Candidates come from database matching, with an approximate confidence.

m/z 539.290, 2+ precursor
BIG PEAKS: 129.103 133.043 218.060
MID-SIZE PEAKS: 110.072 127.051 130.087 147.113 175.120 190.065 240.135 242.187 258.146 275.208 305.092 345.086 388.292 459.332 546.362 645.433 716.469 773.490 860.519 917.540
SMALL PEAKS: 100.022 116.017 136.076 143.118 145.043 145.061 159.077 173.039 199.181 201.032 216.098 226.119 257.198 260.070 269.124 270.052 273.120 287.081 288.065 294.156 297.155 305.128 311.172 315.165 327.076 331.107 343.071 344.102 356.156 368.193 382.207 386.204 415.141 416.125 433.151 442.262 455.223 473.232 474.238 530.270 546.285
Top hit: C(+57.02)GSGAVSALKK (0.99)
Modified residues: carbamidomethylation on C1; Formula: C44H80N14O15S; Bonds covered: 10 of 10; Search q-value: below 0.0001; Neutral mass: 1076.565 Da
What each peak is:
129.103	y1-H2O
133.043	a1
218.060	b2
546.362	y5
275.208	y2
127.051	internal-GS-H2O
305.092	b3
147.113	y1
773.490	y8
645.433	y6
860.519	y9
190.065	a2
130.087	y1-NH3
917.540	y10
242.187	internal-LK
388.292	y3
240.135	internal-AVS-H2O
459.332	y4
258.146	internal-AVS
716.469	y7
216.098	internal-SGA
257.198	y2-H2O
287.081	b3-H2O
145.061	internal-GS
415.141	b5-H2O
433.151	b5
159.077	internal-SA
344.102	b4-H2O
315.165	internal-SGAV
273.120	internal-GSGA

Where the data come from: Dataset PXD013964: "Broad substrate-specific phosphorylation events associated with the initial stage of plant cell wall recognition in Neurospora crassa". Species: Neurospora crassa. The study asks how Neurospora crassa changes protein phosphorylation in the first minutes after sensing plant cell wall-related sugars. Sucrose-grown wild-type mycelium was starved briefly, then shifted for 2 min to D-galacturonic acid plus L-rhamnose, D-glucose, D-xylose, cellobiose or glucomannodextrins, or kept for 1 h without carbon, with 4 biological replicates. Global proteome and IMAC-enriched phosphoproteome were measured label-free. Sample details: strain: FGSC 2489; genotype: wild type; medium: Vogel's salts, pre-grown on 2% sucrose; treatment: cellobiose; dose: 0.5%; time: 2 minute. Digestion: trypsin. These spectra were measured on Q Exactive.